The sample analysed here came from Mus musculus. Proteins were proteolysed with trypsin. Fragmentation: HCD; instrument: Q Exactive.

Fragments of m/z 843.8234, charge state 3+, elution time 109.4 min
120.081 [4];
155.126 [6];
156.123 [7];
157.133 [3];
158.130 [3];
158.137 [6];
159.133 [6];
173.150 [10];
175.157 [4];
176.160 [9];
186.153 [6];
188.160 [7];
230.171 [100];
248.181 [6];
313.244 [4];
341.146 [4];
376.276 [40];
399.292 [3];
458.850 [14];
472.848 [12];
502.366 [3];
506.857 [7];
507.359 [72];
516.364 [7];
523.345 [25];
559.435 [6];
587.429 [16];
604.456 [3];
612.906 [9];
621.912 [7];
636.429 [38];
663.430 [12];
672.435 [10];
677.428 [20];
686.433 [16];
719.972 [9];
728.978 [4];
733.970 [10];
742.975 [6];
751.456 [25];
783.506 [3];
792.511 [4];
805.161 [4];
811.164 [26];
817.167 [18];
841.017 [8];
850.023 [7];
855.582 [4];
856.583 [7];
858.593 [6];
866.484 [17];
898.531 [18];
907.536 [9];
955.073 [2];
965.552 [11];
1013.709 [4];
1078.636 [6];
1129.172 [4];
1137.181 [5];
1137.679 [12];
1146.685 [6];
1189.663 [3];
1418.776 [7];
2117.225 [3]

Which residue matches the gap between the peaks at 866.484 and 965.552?
Gap of 99.068 observed, consistent with residue mass 99.068 for valine (V).

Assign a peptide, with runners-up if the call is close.
(tmt)-K(tmt)K(tmt)S(ph)PNELVDDLFK(tmt) - 99%

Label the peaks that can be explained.
120.081 -> imm(F) | 230.171 -> tag ion | 341.146 -> int(PNE) | 376.276 -> y1 | 472.848 -> b2++ | 507.359 -> b3-H3PO4++ | 523.345 -> y2 | 559.435 -> a1 | 587.429 -> b1 | 612.906 -> b5-H3PO4++ | 636.429 -> y3 | 677.428 -> b6-H3PO4++ | 733.970 -> b7-H3PO4++ | 751.456 -> y4 | 783.506 -> b8-H3PO4++ | 811.164 -> precursor-H3PO4+++ | 841.017 -> b9-H3PO4++ | 866.484 -> y5 | 898.531 -> b10-H3PO4++ | 955.073 -> b11-H3PO4++ | 965.552 -> y6 | 1013.709 -> b3-H3PO4 | 1078.636 -> y7 | 1189.663 -> y8-H2O | 1418.776 -> y10

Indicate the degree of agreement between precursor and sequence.
Theoretical m/z = 843.8215, thus error = +2.3 ppm.

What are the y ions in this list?
y1, y2, y3, y4, y5, y6, y7 and y10.

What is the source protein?
NSFL1 cofactor p47 (Nsfl1c, Q9CZ44), residues 112 to 124.